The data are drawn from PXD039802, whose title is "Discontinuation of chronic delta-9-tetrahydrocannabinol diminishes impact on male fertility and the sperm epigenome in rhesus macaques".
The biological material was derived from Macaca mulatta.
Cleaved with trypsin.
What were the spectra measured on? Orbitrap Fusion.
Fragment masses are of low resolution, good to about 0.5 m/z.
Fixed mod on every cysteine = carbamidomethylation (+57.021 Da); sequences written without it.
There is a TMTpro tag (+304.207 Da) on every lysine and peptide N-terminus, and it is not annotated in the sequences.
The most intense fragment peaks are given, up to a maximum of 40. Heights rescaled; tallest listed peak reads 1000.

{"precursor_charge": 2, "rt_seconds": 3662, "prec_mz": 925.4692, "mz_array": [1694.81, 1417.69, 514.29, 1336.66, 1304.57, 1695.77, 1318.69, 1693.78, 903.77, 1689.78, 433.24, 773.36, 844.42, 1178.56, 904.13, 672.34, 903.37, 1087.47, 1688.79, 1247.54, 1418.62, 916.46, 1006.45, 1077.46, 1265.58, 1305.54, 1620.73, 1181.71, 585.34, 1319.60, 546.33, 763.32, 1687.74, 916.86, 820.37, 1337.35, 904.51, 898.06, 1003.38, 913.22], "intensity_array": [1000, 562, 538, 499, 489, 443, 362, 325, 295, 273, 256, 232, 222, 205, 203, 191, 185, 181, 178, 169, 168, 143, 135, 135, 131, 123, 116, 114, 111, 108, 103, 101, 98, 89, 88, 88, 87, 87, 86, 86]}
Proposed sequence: QLGCGWATSAPGNAR (high)
Modifications: only the fixed ones
Elemental formula: C72[13C]7H125N23[15N]2O24S
Share of listed intensity explained: 57%
Bonds covered: 10 of 14
Measured neutral mass: 1848.924 Da
Stretches of unproven order: P11-R15
Peaks accounted for: 1417.69: y14+; 514.29: y5+; 1336.66: b10+; 1304.57: y13+; 1318.69: b10-H2O+; 433.24: b1+; 773.36: y8+; 844.42: y9+; 1178.56: b8+; 672.34: y7+; 1087.47: y11+; 1247.54: y12+; 1418.62: y14+ isotope; 916.46: parent-H2O++; 1006.45: b6+; 1077.46: b7+; 1265.58: b9+; 1305.54: y13+ isotope; 585.34: y6+ or b3-H2O+; 546.33: b2+; 763.32: b4+; 820.37: b5+